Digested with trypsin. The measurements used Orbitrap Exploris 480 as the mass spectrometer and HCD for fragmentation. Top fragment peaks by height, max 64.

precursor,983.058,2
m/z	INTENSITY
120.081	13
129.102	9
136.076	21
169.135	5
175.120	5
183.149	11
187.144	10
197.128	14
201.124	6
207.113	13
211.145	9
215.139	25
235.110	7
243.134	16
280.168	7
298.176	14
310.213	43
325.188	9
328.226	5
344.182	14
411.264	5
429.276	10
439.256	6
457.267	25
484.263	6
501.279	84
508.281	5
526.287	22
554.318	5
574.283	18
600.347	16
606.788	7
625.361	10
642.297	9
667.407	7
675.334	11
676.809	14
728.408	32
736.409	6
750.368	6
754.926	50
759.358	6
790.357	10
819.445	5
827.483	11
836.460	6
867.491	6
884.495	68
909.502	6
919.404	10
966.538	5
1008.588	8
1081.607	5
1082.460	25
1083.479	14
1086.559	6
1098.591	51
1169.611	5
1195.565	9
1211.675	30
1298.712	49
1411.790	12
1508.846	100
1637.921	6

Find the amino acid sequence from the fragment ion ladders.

The precursor's neutral mass is 1964.101 Da, given m/z 983.058 and charge 2+.

y series read C-terminus first; origin at water plus a proton (19.018):
y1 175.120: +156.102 = R
y? 501.279: +326.159 = a stretch that the mass alone does not identify
y? 600.347: +99.068 = V
y? 728.408: +128.061 = Q
y? 827.483: +99.075 = V
y? 884.495: +57.012 = G
y? 1098.591: +214.096 = a mass that would fit D + V
y? 1211.675: +113.084 = L/I
y? 1298.712: +87.037 = S
y? 1411.790: +113.078 = L/I
y? 1508.846: +97.056 = P
Delta mass, final y ion to intact peptide (MH+): 456.26 = a stretch that the mass alone does not identify

b ladder as read from the N-terminus, with a proton (1.007) as the base:
b2 215.139: +214.132 = a mass that would fit L/I + T
b3 328.226: +113.087 = L/I
b4 457.267: +129.041 = E
b5 554.318: +97.051 = P
b6 667.407: +113.089 = L/I
b? 1081.607: +414.200 = a stretch that the mass alone does not identify

Reading, N- to C-terminus: [214.132 Da]LEPLSL[214.096 Da]GVQV[326.159 Da]R (unresolved stretches are given as masses). L stands for leucine or isoleucine, which have the same mass.

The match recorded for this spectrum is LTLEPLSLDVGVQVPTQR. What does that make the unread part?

214.132: LT, 214.132 by calculation
214.096: DV, 214.095 by calculation
326.159: PTQ, 326.159 by calculation
The whole peptide comes to 1964.094 Da, against 1964.101 measured.

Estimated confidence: 99%
Annotation: y1+ 175.120 | internal PL-CO 183.149 | a2+ 187.144 | b2-H2O+ 197.128 | internal LS 201.124 | internal PL 211.145 | b2+ 215.139 | internal LE 243.134 | internal PLS-H2O 280.168 | internal PLS 298.176 | b3-H2O+ 310.213 | internal QVP 325.188 | b3+ 328.226 | internal TLE 344.182 | internal PLSL 411.264 | b4-H2O+ 439.256 | b4+ 457.267 | y4+ 501.279 | internal PLSLD 526.287 | b5+ 554.318 | y5+ 600.347 | internal PLSLDV 625.361 | b6+ 667.407 | y6+ 728.408 | y14++ 754.926 | y15++ 819.445 | y7+ 827.483 | y8+ 884.495 | y9-NH3+ 966.538 | b10+ 1081.607 | y10+ 1098.591 | y11+ 1211.675 | y12+ 1298.712 | y13+ 1411.790 | y14+ 1508.846
Likely also present: YAPDSYLQHELEASFIYEDTPDQSK [z=3] - b2+ 235.110 | y5+ 574.283 | y6+ 675.334 | y7+ 790.357 | y8+ 919.404 | y9+ 1082.460